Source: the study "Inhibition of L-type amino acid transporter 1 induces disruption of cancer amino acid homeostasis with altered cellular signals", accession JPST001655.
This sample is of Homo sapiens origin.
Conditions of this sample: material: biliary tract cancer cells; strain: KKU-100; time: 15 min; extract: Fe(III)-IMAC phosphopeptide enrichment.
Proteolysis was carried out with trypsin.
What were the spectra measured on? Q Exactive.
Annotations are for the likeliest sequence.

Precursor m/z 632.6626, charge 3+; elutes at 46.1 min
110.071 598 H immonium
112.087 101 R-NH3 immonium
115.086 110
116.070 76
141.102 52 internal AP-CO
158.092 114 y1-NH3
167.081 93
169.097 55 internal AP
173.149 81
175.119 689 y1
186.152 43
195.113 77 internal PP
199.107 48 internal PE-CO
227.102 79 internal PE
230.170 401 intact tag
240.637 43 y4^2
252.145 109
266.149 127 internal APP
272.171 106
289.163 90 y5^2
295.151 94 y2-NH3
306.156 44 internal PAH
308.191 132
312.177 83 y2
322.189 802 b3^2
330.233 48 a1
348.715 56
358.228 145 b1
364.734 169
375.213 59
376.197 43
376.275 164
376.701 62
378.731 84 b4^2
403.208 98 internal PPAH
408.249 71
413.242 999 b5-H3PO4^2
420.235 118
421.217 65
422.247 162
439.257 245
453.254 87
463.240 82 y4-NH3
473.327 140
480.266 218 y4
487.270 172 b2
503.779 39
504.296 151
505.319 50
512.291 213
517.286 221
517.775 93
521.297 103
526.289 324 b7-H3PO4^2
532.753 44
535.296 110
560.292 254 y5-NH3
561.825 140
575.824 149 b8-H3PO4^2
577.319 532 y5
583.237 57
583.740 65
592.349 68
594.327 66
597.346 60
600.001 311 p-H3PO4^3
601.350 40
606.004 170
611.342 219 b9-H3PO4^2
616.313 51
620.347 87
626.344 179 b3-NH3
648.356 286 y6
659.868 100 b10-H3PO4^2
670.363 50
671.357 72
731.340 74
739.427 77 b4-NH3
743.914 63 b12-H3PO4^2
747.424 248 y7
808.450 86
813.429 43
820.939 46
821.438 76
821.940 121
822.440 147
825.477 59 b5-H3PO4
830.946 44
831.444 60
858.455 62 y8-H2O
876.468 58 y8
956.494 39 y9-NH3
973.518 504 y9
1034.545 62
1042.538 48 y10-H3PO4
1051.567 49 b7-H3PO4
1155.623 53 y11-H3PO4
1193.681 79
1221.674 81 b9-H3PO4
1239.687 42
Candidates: {"[+229.1629]-QERLS[+79.9663]PEVAPPAHR": 0.99}
PTMs: a TMT 6/10/11-plex tag on the N-terminus and phosphorylation on S5; Formula: C76[13C]4H132N24[15N]O26P; Calculated monoisotopic mass: 1894.9618 Da; Precursor mass error: +2.2 ppm; Intensity explained: 64%; From protein: Smad nuclear-interacting protein 1 (SNIP1, Q8TAD8); Organism: Homo sapiens; Order taken from the database: P11-A12